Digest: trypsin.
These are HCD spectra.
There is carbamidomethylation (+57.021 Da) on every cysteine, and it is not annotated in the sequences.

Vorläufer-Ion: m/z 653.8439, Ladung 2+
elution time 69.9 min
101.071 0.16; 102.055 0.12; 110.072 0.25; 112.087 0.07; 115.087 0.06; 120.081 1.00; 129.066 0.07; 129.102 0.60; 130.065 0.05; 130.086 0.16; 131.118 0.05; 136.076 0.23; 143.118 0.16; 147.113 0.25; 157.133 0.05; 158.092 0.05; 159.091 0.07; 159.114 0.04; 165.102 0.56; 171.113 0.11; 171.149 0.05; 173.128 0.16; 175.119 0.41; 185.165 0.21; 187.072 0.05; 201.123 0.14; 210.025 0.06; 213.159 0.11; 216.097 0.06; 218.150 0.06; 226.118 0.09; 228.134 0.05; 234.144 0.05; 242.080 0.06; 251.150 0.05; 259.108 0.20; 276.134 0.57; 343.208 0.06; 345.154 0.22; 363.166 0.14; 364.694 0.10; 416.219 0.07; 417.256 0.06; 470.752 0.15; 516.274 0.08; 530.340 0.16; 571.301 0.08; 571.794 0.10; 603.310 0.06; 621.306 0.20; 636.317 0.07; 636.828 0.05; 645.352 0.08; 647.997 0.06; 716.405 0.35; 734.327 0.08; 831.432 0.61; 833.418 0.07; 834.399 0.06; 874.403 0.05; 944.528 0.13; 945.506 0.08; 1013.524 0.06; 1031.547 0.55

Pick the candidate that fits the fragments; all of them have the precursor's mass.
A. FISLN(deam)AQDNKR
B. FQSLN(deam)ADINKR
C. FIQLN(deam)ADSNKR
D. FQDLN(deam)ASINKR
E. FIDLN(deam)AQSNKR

Best fit: B

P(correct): 0.99
Fragment ions: 175.119 = y1, 417.256 = y3, 530.340 = y4, 716.405 = y6, 831.432 = y7, 416.219 = y7++, 1031.547 = y9, 516.274 = y9++, 276.134 = b2, 363.166 = b3, 158.092 = y1-NH3, 571.301 = y10-H2O++, 571.794 = y10-NH3++, 259.108 = b2-NH3, 345.154 = b3-H2O, 173.128 = internal SL-CO, 187.072 = internal N(deam)A, 201.123 = internal SL, 216.097 = internal QS, 228.134 = internal IN, 101.071 = imm Q, 112.087 = imm R-NH3, 120.081 = imm F